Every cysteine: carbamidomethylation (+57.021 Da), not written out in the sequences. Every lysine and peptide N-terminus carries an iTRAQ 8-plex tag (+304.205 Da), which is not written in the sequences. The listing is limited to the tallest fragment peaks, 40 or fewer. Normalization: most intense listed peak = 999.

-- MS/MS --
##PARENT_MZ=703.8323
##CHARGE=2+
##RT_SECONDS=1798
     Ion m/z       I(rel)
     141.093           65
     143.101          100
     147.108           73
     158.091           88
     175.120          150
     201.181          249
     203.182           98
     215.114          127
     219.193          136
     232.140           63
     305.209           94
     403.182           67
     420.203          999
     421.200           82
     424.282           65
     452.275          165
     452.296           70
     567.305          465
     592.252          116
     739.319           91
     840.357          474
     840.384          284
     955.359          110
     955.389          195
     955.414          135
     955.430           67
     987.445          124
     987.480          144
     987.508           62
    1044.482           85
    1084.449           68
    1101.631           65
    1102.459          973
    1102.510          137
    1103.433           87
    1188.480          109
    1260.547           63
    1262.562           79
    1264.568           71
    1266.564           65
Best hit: FDTFGDGMGR
P(correct): 99%
Formula: C54[13C]7H91N16[15N]O19S; Mass error: -7.3 ppm; Source protein: Metabotropic glutamate receptor 3 (GRM3, A0ABI7YYA8); Residues the ladder does not order: G5-D6
Peak labels: y1-NH3+ at 158.091, y1+ at 175.120, y2-NH3+ at 215.114, y2+ at 232.140, y4-NH3+ at 403.182, y4+ at 420.203, a1+ at 424.282, b1+ at 452.275, b2+ at 567.305, y6+ at 592.252, y7+ at 739.319, y8+ at 840.357, y9+ at 955.389, b6+ at 987.480, b7+ at 1044.482

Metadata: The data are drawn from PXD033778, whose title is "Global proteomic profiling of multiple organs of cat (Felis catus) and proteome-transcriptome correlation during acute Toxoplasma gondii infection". Species: Felis catus. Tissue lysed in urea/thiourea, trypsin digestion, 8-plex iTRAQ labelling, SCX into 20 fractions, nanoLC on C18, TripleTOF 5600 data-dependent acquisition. The sample: time: 7 days post-infection. Digestion: trypsin. Instrument = TripleTOF 5600.